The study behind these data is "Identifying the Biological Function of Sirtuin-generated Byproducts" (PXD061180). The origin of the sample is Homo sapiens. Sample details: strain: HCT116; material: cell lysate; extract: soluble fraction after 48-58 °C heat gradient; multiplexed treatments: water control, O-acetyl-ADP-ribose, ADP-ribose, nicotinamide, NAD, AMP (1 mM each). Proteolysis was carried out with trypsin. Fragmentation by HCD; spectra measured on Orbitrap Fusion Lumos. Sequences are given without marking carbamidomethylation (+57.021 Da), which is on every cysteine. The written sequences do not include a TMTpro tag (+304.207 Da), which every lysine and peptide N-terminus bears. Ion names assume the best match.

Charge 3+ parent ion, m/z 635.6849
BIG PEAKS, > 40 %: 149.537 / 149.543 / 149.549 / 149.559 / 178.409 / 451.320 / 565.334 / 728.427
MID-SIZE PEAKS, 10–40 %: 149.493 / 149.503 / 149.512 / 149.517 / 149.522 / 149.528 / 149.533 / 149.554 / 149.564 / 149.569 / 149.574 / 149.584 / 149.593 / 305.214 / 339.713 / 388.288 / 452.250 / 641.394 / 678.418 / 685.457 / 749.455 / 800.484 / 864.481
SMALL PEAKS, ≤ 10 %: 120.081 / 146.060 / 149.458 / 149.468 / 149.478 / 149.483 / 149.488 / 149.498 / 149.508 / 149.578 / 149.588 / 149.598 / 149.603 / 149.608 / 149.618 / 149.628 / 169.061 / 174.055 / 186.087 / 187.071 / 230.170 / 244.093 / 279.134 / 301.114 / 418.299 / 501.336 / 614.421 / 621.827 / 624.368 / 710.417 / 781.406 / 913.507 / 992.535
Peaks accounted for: 301.114 internal DQG | 305.214 intact tag | 451.320 y1 | 452.250 b1 | 501.336 b2-CH4SO | 565.334 b2 | 614.421 b3-CH4SO | 624.368 y2-NH3 | 641.394 y2 | 678.418 b3 | 685.457 b4-CH4SO | 710.417 y3-H2O | 728.427 y3 | 749.455 b4 | 800.484 b5-CH4SO | 864.481 b5 | 913.507 y5 | 992.535 b6
Best candidate: M[Oxidation]LLADQGQSW[Trp->Kynurenin]K, probability 90%
Mods: oxidation on M1 and oxidation to kynurenine on W10
Calculated monoisotopic mass: 1904.0323 Da
Explained intensity: 33%
Bond coverage: 9 of 10
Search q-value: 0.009
From protein: Glutathione S-transferase P (GSTP1, P09211)
Location: 20-30
Organism: Homo sapiens
Residues whose order the peaks leave open: G7-Q8